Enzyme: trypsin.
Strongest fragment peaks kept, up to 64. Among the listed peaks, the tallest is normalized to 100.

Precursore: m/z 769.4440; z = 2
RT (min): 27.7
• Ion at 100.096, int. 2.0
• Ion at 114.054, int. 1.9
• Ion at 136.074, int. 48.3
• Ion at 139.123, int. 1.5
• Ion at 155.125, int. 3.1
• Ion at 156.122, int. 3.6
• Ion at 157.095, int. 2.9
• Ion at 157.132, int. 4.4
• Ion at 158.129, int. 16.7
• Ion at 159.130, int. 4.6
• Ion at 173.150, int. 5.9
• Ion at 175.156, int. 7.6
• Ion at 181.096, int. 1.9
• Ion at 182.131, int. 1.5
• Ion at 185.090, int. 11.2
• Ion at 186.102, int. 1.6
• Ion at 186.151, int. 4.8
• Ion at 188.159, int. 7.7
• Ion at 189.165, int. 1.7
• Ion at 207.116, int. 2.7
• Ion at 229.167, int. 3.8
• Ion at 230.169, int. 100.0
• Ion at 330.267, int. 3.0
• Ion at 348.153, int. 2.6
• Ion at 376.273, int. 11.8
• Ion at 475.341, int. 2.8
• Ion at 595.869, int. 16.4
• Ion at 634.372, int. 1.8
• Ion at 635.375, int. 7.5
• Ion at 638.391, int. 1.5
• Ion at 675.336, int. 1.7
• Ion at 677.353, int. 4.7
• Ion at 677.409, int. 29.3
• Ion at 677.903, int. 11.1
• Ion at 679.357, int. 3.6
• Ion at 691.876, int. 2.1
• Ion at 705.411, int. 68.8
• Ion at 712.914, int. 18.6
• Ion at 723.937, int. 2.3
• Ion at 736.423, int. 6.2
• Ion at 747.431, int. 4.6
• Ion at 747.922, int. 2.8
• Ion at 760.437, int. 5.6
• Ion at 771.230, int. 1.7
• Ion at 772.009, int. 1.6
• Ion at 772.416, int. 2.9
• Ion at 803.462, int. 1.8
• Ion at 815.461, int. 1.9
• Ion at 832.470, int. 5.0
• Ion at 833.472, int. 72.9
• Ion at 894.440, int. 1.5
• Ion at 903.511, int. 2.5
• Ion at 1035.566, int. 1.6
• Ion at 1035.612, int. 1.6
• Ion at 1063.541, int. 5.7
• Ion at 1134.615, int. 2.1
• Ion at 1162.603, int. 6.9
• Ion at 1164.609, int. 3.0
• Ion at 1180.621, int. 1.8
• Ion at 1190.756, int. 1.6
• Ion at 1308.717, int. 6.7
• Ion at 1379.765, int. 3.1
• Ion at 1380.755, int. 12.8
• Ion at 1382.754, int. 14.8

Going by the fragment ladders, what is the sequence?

From precursor m/z 769.4440 and charge 2+, the neutral mass comes to 1536.873 Da.

y ions: C-terminus first, starting mass water plus a proton (19.018):
y1 376.273: +357.255 = K(+229.16)
y2 475.341: +99.068 = V
y3 635.375: +160.034 = C(+57.02)
y4 736.423: +101.048 = T
y5 833.472: +97.049 = P
Delta (MH+ - last y): 704.41 = a gap, left open

b series, N-terminal residue first, counted from a proton (1.007):
b1 114.054: +113.047 = A with the terminal +42.01
b2 185.090: +71.036 = A
b3 348.153: +163.063 = Y
b4 705.411: +357.258 = K(+229.16)
b6 903.511: +198.100 = a mass that would fit P + T
b7 1063.541: +160.030 = C(+57.02)
b8 1162.603: +99.062 = V
From the last b ion to the whole peptide (MH+ - H2O): 357.27 = K(+229.16)

[Acetyl]-AAYK[TMT6plex]PTC[Carbamidomethyl]VK[TMT6plex] is the matched peptide, and its calculated mass is 1536.874 Da.

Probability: 99%
Annotation:
114.05 b1
136.07 immonium Y
157.10 a2
185.09 b2
230.17 intact tag
348.15 b3
376.27 y1
475.34 y2
595.87 y6²⁺
635.38 y3
677.41 y7²⁺
705.41 b4
712.91 y8²⁺
736.42 y4
760.44 prec-H2O²⁺
815.46 y5-H2O
833.47 y5
903.51 b6
1063.54 b7
1134.62 a8
1162.60 b8